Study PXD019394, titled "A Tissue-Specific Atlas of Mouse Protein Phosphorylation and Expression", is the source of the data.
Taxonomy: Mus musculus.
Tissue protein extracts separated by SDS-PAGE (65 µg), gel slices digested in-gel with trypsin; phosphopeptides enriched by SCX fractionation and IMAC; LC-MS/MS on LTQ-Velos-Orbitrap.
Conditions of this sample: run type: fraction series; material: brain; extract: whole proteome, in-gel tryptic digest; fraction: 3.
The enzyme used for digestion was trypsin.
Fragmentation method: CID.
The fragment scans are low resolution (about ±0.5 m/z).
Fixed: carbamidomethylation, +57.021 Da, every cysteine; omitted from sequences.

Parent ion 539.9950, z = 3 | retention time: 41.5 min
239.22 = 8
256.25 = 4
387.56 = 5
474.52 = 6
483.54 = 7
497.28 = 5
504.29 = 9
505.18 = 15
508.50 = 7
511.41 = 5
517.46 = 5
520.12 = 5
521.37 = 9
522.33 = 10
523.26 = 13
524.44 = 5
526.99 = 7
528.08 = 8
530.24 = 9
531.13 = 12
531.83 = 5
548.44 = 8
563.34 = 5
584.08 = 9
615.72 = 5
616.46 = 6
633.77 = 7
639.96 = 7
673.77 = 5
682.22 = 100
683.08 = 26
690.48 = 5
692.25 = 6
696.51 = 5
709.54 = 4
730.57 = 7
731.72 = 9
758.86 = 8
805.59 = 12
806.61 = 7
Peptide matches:
  VRPVAPPQFVVRPR [near certain, 99%]
PTMs: none
Formula: C75H124N24O16
Precursor error: +0.3 ppm
Explained intensity: 41%
Source protein: Roundabout homolog 2 (Robo2, Q7TPD3)
Residues: 312-325
Order taken from the database: V1-R2, P3-V4, P6-R14
Matched peaks: 239.22 = b2-17, 256.25 = b2, 505.18 = b5-18, 523.26 = b5, 524.44 = b5 iso1, 548.44 = y9^2, 584.08 = y10^2, 682.22 = y12^2